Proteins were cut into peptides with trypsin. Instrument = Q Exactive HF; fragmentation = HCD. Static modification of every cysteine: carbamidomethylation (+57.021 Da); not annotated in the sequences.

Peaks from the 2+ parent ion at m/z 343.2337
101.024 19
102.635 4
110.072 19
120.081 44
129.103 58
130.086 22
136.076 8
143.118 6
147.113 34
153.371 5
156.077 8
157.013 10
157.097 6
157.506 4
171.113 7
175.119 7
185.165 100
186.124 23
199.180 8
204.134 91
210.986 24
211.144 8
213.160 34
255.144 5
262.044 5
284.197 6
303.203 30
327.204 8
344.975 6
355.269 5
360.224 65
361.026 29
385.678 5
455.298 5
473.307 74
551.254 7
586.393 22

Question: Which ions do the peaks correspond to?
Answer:
y1+ +K 147.113
y2+ +G 204.134
y3+ +V 303.203
y4+ +G 360.224
y5+ +I 473.307
y6+ +L 586.393
b2+ +VL 213.160
y1-H2O+ 129.103
y1-NH3+ 130.086
y2-H2O+ 186.124
a2+ 185.165
IG-CO internal 143.118
GV internal 157.097
IG internal 171.113
LIG internal 284.197
IGVG internal 327.204

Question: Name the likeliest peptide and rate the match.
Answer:
  VLIGVGK (secure)

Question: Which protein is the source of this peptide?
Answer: Splicing factor 3B subunit 3 (SF3B3, Q15393), residues 959 to 965.

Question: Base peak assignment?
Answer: m/z 185.165 = a2+; the first 2 residues (VL), charge 1+, minus CO.

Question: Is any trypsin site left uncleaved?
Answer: Missed cleavages: none.